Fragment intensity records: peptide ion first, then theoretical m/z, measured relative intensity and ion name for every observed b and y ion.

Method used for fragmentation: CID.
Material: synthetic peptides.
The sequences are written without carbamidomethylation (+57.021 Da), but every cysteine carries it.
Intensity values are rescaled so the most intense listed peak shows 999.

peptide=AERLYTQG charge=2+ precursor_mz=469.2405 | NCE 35
- 201.087; 30 b2
- 204.098; 100 y2
- 305.146; 180 y3
- 357.188; 110 b3
- 367.695; 80 b6^2
- 369.201; 30 y6^2
- 431.725; 999 b7^2
- 581.293; 40 y5
- 633.336; 430 b5
- 734.383; 260 b6
- 737.394; 50 y6

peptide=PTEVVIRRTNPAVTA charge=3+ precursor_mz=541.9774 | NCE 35
- 191.103; 91 y2
- 199.108; 23 b2
- 427.219; 23 b4
- 458.261; 11 y5
- 476.290; 23 b8^2
- 493.281; 23 y9^2
- 526.287; 11 b5
- 526.814; 91 b9^2
- 583.836; 57 b10^2
- 599.357; 23 y11^2
- 632.362; 23 b11^2
- 648.891; 45 y12^2
- 667.881; 193 b12^2
- 673.352; 11 y7
- 713.412; 125 y13^2
- 717.415; 999 b13^2
- 763.936; 159 y14^2
- 767.939; 988 b14^2

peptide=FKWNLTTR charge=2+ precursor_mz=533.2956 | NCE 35
- 175.119; 20 y1
- 276.167; 200 y2
- 377.214; 90 y3
- 459.761; 160 y7^2
- 462.250; 100 b3
- 490.298; 120 y4
- 576.293; 20 b4
- 604.341; 220 y5
- 689.377; 30 b5
- 790.421; 999 y6
- 891.472; 20 b7
- 918.516; 20 y7